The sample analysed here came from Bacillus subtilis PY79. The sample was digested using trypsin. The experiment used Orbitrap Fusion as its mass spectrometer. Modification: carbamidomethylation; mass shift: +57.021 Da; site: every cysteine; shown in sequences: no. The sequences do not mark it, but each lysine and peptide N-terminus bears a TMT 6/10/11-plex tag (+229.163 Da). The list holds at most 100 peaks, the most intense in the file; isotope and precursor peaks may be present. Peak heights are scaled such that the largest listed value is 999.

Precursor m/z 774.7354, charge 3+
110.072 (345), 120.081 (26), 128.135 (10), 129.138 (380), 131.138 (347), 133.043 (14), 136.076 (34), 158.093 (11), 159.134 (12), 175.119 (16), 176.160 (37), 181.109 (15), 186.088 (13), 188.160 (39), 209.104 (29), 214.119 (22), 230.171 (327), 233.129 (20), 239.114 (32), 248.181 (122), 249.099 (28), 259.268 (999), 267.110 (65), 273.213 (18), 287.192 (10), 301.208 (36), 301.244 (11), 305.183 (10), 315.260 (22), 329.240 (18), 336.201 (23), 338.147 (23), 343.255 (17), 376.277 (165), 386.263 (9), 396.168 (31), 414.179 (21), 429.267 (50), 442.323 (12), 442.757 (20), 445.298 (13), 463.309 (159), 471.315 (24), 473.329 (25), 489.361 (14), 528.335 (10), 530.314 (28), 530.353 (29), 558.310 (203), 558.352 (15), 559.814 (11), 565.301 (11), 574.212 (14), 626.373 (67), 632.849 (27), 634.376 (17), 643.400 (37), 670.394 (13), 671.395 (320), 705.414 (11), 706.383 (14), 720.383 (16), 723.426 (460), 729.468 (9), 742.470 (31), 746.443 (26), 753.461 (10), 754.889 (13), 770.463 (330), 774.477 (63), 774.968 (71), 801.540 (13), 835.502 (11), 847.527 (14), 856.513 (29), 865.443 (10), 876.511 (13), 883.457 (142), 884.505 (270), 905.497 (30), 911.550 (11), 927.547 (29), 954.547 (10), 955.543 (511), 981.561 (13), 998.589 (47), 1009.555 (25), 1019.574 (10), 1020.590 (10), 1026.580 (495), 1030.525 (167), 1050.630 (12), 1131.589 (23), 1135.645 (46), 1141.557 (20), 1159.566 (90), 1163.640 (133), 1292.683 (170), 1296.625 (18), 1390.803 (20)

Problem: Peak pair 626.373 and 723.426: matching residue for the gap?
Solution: Gap: 97.053 | Match: proline (P) | Residue mass: 97.053

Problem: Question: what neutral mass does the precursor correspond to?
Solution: The neutral mass is 2321.184 Da, from (m/z − 1.00728) × 3.

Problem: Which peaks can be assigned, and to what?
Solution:
376.277  y1
463.309  y2
626.373  y3
723.426  y4
883.457  y5
1030.525  y6
1159.566  y7
1296.625  y8
301.208  b1
429.267  b2
558.310  b3
671.395  b4
770.463  b5
884.505  b6
955.543  b7
1026.580  b8
1163.640  b9
1292.683  b10
720.383  b11++
445.298  y2-H2O
705.414  y4-H2O
865.443  y5-H2O
1141.557  y7-H2O
1009.555  b8-NH3
273.213  a1
530.314  a3
643.400  a4
742.470  a5
856.513  a6
927.547  a7
998.589  a8
1135.645  a9
158.093  NA-CO internal
181.109  AH-CO internal
186.088  NA internal
209.104  AH internal
214.119  VN internal
239.114  HE-CO internal
249.099  HE-H2O internal
267.110  HE internal
338.147  AHE internal
396.168  HEF-H2O internal
414.179  HEF internal
574.212  HEFC internal
110.072  H immonium
120.081  F immonium
133.043  C(cam) immonium
136.076  Y immonium
230.171  whole tag
128.135  reporter ion
129.138  reporter ion
131.138  reporter ion

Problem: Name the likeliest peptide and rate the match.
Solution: AQELVNAAHEFCPYSK
Certainty: 99%
Further peaks fit a co-eluting peptide: GLQFTELPGK [z=2] - b3 528.335, y3 530.353, b6 905.497, y7 1020.590